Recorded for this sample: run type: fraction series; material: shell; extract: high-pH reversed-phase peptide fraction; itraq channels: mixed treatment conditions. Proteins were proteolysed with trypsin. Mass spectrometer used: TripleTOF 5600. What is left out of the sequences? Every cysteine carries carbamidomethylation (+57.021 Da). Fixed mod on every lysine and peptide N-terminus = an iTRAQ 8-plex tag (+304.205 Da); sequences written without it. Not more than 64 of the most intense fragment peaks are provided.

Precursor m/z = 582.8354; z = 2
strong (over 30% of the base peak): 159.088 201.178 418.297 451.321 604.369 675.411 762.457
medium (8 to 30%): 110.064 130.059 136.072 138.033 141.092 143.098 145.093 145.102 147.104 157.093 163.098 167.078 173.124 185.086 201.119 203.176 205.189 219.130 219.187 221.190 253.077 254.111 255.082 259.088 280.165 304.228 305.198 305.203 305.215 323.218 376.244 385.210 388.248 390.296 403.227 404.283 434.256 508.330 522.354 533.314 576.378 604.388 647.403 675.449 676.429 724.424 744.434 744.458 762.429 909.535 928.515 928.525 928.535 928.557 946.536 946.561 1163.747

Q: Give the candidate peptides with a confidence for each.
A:
#1 LWASPSLS (95%)

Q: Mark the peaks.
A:
219.130,y2
305.215,cleaved tag
385.210,y4-H2O
390.296,a1
418.297,b1
576.378,a2
604.369,b2
675.411,b3
744.434,b4-H2O
762.457,b4
928.515,b6-H2O
946.536,b6

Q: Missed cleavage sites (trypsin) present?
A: Zero missed sites.

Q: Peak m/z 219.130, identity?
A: m/z: 219.130 | Ion: y2 | Description: the last 2 residues (LS), charge 1+